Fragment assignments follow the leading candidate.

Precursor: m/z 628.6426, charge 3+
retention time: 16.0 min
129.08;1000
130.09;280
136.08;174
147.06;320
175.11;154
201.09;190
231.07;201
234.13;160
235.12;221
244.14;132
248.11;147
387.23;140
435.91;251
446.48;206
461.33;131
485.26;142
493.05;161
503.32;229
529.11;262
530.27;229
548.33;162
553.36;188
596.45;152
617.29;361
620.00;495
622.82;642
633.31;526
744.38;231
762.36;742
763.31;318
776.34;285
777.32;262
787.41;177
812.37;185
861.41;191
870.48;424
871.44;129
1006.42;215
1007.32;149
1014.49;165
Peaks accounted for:
ion	m/z
y1	147.06
y2	234.13
y4	461.33
y4++	231.07
y6	633.31
y7	762.36
y8	861.41
y1-H2O	129.08
y7-H2O	744.38
b3-NH3	387.23
b8-H2O++	503.32
b10-H2O++	617.29
a2	248.11
b13++ or b6-H2O	776.34
precursor-H2O+++	622.82
y7 M+1	763.31
Suggested sequence: QFKFQDDNVEGDKVSK
Assignment confidence: fairly confident, 90%
Error: -0.1 ppm
Intensity explained: 52%
Source protein: Nuclear pore complex protein Nup205 (NUP205, Q92621)
Protein positions: 1730-1745
Residues the ladder does not order: Q1-N8, G11-D12, K13-V14

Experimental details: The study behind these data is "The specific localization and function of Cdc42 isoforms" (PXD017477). Taxon: Homo sapiens. Experimental condition: strain: HEK; material: cell lysate; extract: GFP-Trap immunoprecipitation, on-bead trypsin/LysC digest; time: 2 days after transfection. The proteins had been digested by trypsin. The mass spectrometer used was Orbitrap Fusion, with HCD as the fragmentation method. Fragments were measured at unit resolution, so match them within 0.5 m/z.